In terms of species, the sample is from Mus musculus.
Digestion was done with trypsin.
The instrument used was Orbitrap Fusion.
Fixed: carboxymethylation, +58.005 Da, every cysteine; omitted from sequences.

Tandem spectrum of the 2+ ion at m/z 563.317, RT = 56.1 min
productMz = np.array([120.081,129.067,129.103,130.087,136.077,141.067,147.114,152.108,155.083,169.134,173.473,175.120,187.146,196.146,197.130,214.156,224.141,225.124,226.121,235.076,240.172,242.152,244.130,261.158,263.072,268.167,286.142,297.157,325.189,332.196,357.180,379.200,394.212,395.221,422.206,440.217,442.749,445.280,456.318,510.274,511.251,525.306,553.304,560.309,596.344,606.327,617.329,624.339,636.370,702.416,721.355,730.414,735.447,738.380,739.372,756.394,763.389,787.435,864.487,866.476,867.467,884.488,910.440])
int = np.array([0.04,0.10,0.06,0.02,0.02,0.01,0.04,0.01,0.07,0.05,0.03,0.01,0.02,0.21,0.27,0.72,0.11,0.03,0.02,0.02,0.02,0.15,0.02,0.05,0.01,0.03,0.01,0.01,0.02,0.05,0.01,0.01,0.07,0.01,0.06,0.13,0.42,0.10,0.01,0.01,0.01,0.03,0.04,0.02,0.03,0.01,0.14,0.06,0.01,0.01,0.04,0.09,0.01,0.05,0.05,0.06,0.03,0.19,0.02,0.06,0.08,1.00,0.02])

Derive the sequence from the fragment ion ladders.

For the precursor at m/z 563.317 in charge state 2+, the neutral mass is 1124.619 Da.

y-ion series, C-terminus onward, starting at 19.018 (water plus a proton):
y1 147.114: +128.096 = K
y2 261.158: +114.044 = N
y3 332.196: +71.038 = A
y4 445.280: +113.084 = L/I
y5 560.309: +115.029 = D
y6 617.329: +57.020 = G
y7 730.414: +113.085 = L/I
y8 787.435: +57.021 = G
y9 884.488: +97.053 = P
Mass difference, last y ion to MH+: 241.14 = a gap (could be L/I + Q, in either order)

Combined: <gap 241.14>PGLGDLANK. These steps give only the mass of each gap. L stands for leucine or isoleucine, which have the same mass.

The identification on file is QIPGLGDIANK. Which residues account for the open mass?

241.14 = QI (calculated 241.143)
The whole peptide comes to 1124.619 Da, against 1124.619 measured.

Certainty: very strong
Annotated peaks: 129.103 y1-H2O | 130.087 y1-NH3 | 147.114 y1 | 155.083 internal-PG | 214.156 a2 | 224.141 b2-H2O | 225.124 b2-NH3 | 242.152 b2 | 244.130 y2-NH3 | 261.158 y2 | 268.167 internal-IPG | 286.142 internal-LGD | 325.189 internal-PGLG | 332.196 y3 | 357.180 internal-GDIA | 379.200 b4-NH3 | 440.217 internal-PGLGD | 442.749 y9++ | 445.280 y4 | 553.304 internal-PGLGDI | 560.309 y5 | 617.329 y6 | 730.414 y7 | 787.435 y8 | 866.476 y9-H2O | 867.467 y9-NH3 | 884.488 y9